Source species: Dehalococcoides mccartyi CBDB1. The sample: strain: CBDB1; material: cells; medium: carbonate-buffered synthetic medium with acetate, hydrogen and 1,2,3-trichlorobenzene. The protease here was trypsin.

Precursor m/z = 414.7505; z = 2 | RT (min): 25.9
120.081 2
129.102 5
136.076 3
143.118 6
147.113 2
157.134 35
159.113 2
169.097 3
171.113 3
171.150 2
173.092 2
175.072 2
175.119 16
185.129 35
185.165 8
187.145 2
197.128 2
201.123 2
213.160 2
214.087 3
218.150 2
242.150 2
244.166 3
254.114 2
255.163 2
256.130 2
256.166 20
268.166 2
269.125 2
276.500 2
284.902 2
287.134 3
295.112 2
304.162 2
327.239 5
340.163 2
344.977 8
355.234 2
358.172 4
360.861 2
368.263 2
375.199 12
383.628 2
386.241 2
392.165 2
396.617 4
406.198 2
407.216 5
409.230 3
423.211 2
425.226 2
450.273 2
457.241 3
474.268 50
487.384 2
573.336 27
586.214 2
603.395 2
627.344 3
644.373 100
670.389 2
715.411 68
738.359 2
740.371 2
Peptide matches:
1) IAAVVAER (0.99)
Mods: none
Calculated mass: 827.4865 Da
Share of listed intensity explained: 78%
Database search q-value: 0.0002
From protein: Deoxycytidylate deaminase (cbdbA365, A0A916KLV2)
Position in protein: 13-20
Taxon: Dehalococcoides mccartyi
Observed mass: 827.486 Da
Residues whose order the peaks leave open: none
Ions assigned: 143.118 internal-AV-CO, 157.134 a2+, 171.113 internal-AV, 175.119 y1+, 185.129 b2+, 242.150 internal-AAV, 256.166 b3+, 287.134 y2-NH3+, 304.162 y2+, 327.239 a4+, 355.234 b4+, 358.172 y3-NH3+, 375.199 y3+, 457.241 y4-NH3+, 474.268 y4+, 573.336 y5+, 627.344 y6-NH3+, 644.373 y6+, 715.411 y7+